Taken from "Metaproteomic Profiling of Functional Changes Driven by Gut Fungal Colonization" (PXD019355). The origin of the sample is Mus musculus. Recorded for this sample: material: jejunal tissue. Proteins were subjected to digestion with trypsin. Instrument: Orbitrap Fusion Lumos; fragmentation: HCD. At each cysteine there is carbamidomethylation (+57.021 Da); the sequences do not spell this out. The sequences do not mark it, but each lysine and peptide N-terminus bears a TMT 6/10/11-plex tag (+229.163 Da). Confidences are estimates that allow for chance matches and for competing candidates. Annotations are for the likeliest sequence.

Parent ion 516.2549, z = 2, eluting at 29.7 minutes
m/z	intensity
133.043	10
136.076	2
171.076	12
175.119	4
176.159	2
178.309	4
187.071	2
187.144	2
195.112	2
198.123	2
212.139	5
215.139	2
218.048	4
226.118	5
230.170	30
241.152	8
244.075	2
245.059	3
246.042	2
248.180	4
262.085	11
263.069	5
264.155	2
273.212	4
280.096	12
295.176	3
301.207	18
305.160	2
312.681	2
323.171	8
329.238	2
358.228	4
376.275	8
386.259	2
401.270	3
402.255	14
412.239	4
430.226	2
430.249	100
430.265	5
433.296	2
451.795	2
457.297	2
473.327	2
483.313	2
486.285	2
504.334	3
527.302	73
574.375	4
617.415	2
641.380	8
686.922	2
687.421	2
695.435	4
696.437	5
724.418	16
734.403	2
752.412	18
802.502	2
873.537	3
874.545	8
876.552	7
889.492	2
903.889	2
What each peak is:
280.096 → y2
301.207 → b1
430.249 → b2
527.302 → b3
752.412 → b5
262.085 → y2-H2O
412.239 → b2-H2O
734.403 → b5-H2O
273.212 → a1
402.255 → a2
724.418 → a5
195.112 → PP internal
198.123 → PQ-CO internal
226.118 → PQ internal
323.171 → PPQ internal
133.043 → C(cam) immonium
230.170 → whole tag
Peptide: AEPPQCT
Posterior probability: 75%
Observed mass: 1030.495 Da